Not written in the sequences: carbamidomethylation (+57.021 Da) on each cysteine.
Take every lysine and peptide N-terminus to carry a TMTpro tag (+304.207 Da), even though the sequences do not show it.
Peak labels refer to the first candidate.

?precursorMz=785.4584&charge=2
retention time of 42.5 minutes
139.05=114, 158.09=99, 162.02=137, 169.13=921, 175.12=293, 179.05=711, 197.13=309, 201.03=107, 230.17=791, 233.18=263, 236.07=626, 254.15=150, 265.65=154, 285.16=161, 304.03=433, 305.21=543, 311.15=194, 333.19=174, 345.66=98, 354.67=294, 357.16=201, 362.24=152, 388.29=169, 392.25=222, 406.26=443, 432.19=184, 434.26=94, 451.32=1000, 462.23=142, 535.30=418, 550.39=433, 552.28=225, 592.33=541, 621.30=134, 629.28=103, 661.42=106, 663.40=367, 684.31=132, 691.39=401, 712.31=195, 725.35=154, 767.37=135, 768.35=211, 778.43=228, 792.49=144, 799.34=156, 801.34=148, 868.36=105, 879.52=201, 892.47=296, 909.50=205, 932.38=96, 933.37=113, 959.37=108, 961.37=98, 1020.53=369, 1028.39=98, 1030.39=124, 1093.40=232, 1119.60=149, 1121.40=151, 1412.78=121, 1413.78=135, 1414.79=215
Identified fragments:
y1 451.32
y2 550.39
y4 792.49
y5 879.52
b1 406.26
b2 535.30
b3 592.33
b4 691.39
b5 778.43
b6 892.47
b7 1020.53
b8 1119.60
y3-NH3 661.42
a4 663.40
whole tag 305.21
Proposed peptide: TEGVSNQVK
Estimated probability: 99%
Molecular formula: C55[13C]14H118N14[15N]4O22; Monoisotopic mass: 1568.9019 Da; Matched intensity: 35%; Bonds covered: 8 of 8; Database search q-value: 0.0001; Stretches of unproven order: none

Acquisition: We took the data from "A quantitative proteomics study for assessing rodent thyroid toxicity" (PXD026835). Source species: Rattus norvegicus. Experimental condition: strain: Wistar (RjHan:WI), male; material: liver; fraction: 2. Protease: trypsin. Recorded with HCD fragmentation (instrument: Q Exactive HF).